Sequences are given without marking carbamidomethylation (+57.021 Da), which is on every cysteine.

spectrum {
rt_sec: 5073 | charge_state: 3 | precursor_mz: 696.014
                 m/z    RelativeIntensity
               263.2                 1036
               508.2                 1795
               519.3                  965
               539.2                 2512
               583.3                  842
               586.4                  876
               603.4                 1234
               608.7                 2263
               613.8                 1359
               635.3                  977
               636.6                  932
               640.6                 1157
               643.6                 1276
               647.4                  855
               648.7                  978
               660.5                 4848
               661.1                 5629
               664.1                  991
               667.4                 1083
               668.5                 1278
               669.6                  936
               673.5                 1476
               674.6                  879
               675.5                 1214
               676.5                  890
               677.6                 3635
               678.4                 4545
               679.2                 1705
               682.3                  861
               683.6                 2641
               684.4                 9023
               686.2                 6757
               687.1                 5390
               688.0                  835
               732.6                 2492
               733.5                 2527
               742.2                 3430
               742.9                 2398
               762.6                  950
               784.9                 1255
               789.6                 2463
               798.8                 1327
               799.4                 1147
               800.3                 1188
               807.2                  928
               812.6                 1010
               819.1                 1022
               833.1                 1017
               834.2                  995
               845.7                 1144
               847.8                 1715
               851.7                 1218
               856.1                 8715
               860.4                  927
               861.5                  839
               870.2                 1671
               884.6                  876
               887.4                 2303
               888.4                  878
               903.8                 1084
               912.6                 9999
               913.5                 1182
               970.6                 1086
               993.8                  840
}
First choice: VYINLEKPEISTCGYSGR (99%)
Mods: only the fixed ones; Elemental formula: C91H144N24O30S; Monoisotopic mass: 2085.0201 Da; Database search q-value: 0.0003; Species: Magallana gigas
Interpreted peaks:
263.2 → b2
539.2 → y5
603.4 → b5
613.8 → y11++
677.6 → y12++
742.2 → y13++
800.3 → y7
856.1 → y15++
860.4 → b7
884.6 → b15++
887.4 → y8
888.4 → y8 iso1
912.6 → y16++

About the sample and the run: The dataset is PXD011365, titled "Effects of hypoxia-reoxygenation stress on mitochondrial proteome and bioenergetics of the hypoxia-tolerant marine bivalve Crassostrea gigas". The sample was sourced from Magallana gigas. Experimental condition: material: gill mitochondria; extract: phosphoprotein-enriched mitochondrial proteins. The proteins underwent trypsin digestion. Ions fragmented via CID. Fragment tolerance: 0.5 m/z.